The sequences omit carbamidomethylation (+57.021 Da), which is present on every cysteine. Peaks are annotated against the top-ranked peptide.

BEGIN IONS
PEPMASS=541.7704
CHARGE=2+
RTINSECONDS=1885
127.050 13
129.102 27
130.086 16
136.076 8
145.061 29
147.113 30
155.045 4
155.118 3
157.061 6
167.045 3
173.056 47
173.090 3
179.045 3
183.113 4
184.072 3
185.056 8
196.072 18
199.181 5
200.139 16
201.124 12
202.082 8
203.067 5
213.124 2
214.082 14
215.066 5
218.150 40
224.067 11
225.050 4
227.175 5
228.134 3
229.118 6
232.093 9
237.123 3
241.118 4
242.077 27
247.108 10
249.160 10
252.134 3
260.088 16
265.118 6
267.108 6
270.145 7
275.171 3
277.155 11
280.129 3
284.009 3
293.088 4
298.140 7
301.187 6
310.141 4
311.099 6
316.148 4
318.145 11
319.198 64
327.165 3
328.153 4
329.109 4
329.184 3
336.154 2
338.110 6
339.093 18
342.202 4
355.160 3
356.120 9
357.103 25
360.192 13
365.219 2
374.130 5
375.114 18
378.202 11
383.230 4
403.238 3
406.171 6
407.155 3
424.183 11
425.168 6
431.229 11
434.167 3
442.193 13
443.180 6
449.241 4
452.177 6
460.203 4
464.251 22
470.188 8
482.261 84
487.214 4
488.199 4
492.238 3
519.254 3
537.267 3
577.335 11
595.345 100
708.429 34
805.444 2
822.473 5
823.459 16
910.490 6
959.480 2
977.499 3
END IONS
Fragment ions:
- 129.102: y1-H2O
- 130.086: y1-NH3
- 136.076: Y immonium
- 145.061: a2
- 147.113: y1
- 155.045: b2-H2O
- 173.056: b2
- 185.056: internal SN[Deamidated]-H2O
- 199.181: internal II-CO
- 200.139: y2-H2O
- 201.124: y2-NH3
- 203.067: internal SN[Deamidated]
- 218.150: y2
- 227.175: internal II
- 229.118: internal N[Deamidated]I
- 232.093: a3
- 237.123: internal YT-CO
- 242.077: b3-H2O
- 247.108: internal YT-H2O
- 249.160: internal IY-CO
- 260.088: b3
- 265.118: internal YT
- 277.155: internal IY
- 298.140: internal SN[Deamidated]I-H2O
- 301.187: y3-H2O
- 316.148: internal SN[Deamidated]I
- 318.145: internal YTA-H2O
- 319.198: y3
- 336.154: internal YTA
- 342.202: internal N[Deamidated]II
- 357.103: b4-H2O
- 360.192: internal IYT-H2O
- 375.114: b4
- 378.202: internal IYT
- 449.241: internal IYTA
- 460.203: a5
- 464.251: y4-H2O
- 470.188: b5-H2O
- 482.261: y4
- 488.199: b5
- 577.335: y5-H2O
- 595.345: y5
- 708.429: y6
- 805.444: y7-H2O
- 823.459: y7
- 910.490: y8
Proposed peptides:
- DGSN[Deamidated]IIYTAK, 0.99
Elemental formula: C47H75N11O18
Theoretical neutral mass: 1081.5292 Da
Share of listed intensity explained: 73%
Bond coverage: 8 of 9
Organism: Homo sapiens
Residues whose order the peaks leave open: D1-G2

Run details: The sample under study is from Homo sapiens. Digestion of the proteins employed trypsin. The spectra were recorded with HCD fragmentation.